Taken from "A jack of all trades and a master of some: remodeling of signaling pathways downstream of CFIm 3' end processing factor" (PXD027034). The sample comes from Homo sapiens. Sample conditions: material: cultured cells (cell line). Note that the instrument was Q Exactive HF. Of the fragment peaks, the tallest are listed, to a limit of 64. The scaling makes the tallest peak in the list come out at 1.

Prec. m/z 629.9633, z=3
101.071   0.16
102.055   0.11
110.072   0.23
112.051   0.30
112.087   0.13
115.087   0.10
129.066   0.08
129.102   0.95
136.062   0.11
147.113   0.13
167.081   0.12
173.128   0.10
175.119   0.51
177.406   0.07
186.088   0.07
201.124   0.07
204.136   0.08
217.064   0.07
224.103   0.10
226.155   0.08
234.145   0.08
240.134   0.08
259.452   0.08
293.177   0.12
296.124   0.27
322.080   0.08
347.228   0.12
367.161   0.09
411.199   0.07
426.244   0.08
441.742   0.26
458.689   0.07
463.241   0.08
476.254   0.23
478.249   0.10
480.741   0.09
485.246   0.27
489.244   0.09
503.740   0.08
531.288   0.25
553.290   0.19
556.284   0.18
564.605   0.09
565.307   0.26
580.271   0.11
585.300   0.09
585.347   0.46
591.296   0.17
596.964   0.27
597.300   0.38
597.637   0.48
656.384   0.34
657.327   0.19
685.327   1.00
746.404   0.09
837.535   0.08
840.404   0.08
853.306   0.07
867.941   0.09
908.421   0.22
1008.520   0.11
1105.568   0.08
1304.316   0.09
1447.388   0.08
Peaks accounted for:
mz,ion
101.071,imm Q
102.055,imm E
112.087,imm R-17
175.119,y1
293.177,y5^2
322.080,internal PGS(+79.97)
411.199,b8-18^2
441.742,y8^2
476.254,y9-98^2
485.246,b4
553.290,y11-98^2
556.284,b5
580.271,internal PEAPQG
585.347,y5
597.300,precursor-98^3
597.637,precursor-98^3+i
656.384,y6
657.327,a6
685.327,b6
908.421,b9-98
1008.520,y10-98
1105.568,y11-98
Top candidate: RVNDAEPGS(+79.97)PEAPQGKR
Match confidence: 0.99
Chemical formula: C74H123N26O30P | Precursor error: +2.4 ppm | Intensity explained: 50% | Cleavages seen: 7 of 16 | Protein: ATP-dependent RNA helicase DDX51 (DDX51, Q8N8A6) | Location: 75-91 | Organism: Homo sapiens